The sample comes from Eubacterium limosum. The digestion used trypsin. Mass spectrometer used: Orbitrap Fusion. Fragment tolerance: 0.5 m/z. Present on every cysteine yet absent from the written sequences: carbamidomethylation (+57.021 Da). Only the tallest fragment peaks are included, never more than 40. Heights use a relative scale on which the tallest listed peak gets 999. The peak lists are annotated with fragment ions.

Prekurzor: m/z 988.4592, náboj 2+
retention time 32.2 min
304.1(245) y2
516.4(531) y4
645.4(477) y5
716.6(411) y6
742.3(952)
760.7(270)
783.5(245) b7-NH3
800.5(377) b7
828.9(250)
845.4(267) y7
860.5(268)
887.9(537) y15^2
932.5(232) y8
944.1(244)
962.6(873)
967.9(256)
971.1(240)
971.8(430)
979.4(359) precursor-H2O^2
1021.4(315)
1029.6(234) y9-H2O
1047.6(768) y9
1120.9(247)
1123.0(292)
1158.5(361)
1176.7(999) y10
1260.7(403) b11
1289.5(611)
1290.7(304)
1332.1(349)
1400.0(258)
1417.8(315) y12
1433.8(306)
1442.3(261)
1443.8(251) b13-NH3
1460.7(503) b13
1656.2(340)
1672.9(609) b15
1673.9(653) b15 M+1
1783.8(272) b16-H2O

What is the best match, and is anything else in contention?
DSLNEQLEDSEAELVER
Certainty: confident

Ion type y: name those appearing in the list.
y2, y4, y5, y6, y7, y8, y9, y10, y12 and y15.